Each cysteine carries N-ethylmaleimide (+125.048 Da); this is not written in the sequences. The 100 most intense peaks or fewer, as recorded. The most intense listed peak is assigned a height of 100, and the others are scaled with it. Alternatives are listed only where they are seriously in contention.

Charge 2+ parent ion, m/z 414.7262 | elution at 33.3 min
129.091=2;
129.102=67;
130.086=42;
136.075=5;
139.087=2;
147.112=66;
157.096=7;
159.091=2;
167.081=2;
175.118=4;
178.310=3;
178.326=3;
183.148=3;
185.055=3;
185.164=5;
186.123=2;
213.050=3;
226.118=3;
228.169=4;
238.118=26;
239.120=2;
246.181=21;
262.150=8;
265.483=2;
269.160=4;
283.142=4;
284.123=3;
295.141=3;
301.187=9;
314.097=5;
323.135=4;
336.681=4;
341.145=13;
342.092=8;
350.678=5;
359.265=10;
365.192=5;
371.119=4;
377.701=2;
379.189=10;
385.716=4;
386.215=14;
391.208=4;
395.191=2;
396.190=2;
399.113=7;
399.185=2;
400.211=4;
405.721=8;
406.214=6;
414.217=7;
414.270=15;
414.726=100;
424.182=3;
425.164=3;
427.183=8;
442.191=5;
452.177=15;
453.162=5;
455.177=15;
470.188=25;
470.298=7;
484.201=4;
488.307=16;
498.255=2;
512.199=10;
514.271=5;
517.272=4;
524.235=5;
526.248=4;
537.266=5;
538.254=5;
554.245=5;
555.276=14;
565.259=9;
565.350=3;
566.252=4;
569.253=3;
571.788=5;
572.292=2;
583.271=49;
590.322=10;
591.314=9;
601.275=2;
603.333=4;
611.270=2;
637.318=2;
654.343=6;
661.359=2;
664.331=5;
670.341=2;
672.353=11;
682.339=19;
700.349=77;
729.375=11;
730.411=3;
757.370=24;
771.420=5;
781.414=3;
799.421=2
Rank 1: GVS[Dehydrated]DELVK (85%)
PTMs: dehydration on S3
Formula: C36H61N9O13
Calculated monoisotopic mass: 827.4389 Da
Backbone bonds with an ion: 7 of 7
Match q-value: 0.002
Order not fixed by the main ion series: none
Annotated peaks: a2 129.10 | y1-NH3 130.09 | b2-H2O 139.09 | y1 147.11 | b2 157.10 | internal-S[Dehydrated]D 185.06 | b3 226.12 | y2-H2O 228.17 | y2 246.18 | internal-VS[Dehydrated]D 284.12 | internal-S[Dehydrated]DE 314.10 | b4-H2O 323.14 | y6++ 336.68 | b4 341.15 | y3 359.27 | y7-NH3++ 377.70 | y7++ 386.22 | prec-H2O++ 405.72 | prec-NH3++ 406.21 | prec++ 414.73 | internal-S[Dehydrated]DEL 427.18 | a5 442.19 | b5-H2O 452.18 | b5 470.19 | y4-H2O 470.30 | y4 488.31 | a6 555.28 | b6-H2O 565.26 | b6 583.27 | y5 603.33 | y6-H2O 654.34 | b7-H2O 664.33 | y6 672.35 | b7 682.34 | y7 771.42

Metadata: Species listed for the study: Yarrowia lipolytica and Rhodotorula toruloides. Experimental condition: strain: IFO0880; material: cells; method: label-free data-dependent acquisition, Orbitrap Fusion Lumos. Protease used: trypsin. Fragmentation type: HCD.